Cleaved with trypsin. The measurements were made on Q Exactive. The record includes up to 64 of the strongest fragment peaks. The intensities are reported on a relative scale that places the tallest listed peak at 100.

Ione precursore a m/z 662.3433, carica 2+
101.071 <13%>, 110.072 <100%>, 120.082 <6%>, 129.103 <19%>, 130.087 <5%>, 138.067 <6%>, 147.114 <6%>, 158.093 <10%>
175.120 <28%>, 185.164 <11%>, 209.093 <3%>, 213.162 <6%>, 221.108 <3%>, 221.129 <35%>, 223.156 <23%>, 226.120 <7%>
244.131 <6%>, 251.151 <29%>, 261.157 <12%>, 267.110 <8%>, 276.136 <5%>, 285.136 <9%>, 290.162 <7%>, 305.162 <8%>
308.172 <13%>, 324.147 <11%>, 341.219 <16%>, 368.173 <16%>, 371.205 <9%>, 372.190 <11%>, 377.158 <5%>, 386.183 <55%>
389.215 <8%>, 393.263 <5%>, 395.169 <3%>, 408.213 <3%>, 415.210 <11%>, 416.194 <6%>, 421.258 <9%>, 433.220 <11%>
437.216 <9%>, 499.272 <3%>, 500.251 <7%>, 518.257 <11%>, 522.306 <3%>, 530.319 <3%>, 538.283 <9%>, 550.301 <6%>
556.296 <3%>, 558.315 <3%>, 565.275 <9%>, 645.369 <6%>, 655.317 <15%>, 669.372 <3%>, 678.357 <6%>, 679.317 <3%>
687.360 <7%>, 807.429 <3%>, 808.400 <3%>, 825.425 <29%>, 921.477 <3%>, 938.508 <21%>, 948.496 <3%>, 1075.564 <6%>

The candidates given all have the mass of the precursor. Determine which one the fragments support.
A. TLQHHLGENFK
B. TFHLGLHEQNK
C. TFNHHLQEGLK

B, that is, TFHLGLHEQNK. Ion types: b and y; matched: 1 for A, 13 for B and 3 for C.

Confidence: 99%
Peaks accounted for: 101.071 = immonium Q, 110.072 = immonium H, 120.082 = immonium F, 129.103 = y1-H2O, 130.087 = y1-NH3, 147.114 = y1, 221.129 = a2, 223.156 = internal-HL-CO, 244.131 = y2-NH3, 251.151 = internal-HL, 261.157 = y2, 267.110 = internal-HE, 285.136 = internal-FH, 308.172 = internal-HLG, 368.173 = b3-H2O, 371.205 = y3-H2O, 372.190 = y3-NH3, 377.158 = internal-HEQ-H2O, 386.183 = b3, 389.215 = y3, 395.169 = internal-HEQ, 421.258 = internal-HLGL, 437.216 = internal-GLHE, 499.272 = b4, 500.251 = y4-H2O, 518.257 = y4, 538.283 = y9^2, 556.296 = b5, 655.317 = y5, 669.372 = b6, 808.400 = y7-NH3, 825.425 = y7, 921.477 = y8-NH3, 938.508 = y8, 1075.564 = y9